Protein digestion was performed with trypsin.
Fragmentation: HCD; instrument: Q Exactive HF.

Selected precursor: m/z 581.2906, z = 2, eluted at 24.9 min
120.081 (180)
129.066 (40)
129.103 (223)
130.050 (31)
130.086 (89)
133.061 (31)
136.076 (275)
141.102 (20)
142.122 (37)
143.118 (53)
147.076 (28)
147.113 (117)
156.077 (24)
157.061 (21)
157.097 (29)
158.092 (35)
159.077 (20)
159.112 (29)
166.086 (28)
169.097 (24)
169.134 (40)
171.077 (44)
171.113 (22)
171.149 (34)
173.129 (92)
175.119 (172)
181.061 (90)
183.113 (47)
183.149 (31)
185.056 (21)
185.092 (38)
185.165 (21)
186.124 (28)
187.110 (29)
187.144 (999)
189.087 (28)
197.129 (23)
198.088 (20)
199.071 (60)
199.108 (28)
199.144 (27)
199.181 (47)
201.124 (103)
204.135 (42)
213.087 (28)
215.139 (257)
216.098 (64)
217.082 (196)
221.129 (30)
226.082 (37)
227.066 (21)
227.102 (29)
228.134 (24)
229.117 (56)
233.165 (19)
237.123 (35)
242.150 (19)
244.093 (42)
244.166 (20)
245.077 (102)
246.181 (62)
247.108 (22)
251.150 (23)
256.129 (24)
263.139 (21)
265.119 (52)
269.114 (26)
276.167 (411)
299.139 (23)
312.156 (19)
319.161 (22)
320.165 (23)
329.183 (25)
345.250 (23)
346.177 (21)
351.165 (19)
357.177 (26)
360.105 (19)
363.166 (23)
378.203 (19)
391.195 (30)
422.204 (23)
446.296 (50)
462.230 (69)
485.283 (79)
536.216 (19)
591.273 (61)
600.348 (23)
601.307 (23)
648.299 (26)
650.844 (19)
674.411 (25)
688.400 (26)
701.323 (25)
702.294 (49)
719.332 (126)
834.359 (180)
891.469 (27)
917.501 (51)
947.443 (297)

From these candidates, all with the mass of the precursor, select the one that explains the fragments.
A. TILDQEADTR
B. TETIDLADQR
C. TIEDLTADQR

Answer: A
b and y ion matches: 9 for A, 1 for B and 3 for C.

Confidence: 99%
Fragment assignments:
158.092 y1-NH3
175.119 y1
187.144 a2
189.087 int DT-CO
197.129 b2-H2O
199.071 int DT-H2O
201.124 int LD-CO
215.139 b2
216.098 int DQ-CO
217.082 int DT
229.117 int LD
244.093 int DQ
276.167 y2
351.165 y6-H2O^2
357.177 int LDQ
391.195 y3
462.230 y4
591.273 y5
701.323 y6-H2O
719.332 y6
834.359 y7
947.443 y8